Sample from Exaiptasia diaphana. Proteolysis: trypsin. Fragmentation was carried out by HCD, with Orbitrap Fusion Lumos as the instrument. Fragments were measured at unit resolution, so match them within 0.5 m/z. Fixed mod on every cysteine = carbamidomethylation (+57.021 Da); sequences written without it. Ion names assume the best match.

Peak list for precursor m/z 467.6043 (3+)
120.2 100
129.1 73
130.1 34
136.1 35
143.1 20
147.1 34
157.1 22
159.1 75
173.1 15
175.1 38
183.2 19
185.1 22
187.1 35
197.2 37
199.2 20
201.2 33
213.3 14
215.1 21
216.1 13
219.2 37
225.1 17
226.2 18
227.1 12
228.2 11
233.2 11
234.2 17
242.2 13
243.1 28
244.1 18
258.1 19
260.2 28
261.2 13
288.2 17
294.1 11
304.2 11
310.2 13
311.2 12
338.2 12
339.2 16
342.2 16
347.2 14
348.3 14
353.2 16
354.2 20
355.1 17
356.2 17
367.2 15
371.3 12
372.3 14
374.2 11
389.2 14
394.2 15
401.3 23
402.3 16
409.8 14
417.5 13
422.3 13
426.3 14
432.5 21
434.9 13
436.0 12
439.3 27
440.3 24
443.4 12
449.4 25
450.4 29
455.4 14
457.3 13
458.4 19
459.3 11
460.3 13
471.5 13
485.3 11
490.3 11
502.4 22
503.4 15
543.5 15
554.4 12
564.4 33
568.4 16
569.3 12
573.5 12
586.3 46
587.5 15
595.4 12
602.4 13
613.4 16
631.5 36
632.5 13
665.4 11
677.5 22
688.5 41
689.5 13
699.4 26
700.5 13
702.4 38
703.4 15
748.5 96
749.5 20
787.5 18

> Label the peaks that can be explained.
y1 +K 147.1, y2 +L 260.2, y3 +E 389.2, y4 +L 502.4, y5 +E 631.5, y6 +A 702.4, b2 +KN 243.1, b3 +L 356.2, b4 +T 457.3, b5 +E 586.3, b6 +L 699.4, b8 2+ +AE 450.4, y1-H2O 129.1, y2-H2O 242.2, y3-H2O 371.3, y3-NH3 372.3, y4-NH3 485.3, y5-H2O 613.4, b2-H2O 225.1, b2-NH3 226.2, b3-NH3 339.2, b4-H2O 439.3, a2 215.1, b5 iso1 587.5, y5 iso1 632.5, b6 iso1 700.5, y6 iso1 703.4

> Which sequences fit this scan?
KNLTELAELELK [firm, 99%]

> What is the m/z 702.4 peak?
Assignment for m/z 702.4: y6, i.e. the last 6 residues (AELELK), charge 1+.

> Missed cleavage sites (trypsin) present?
Yes; the enzyme missed 1, after K1.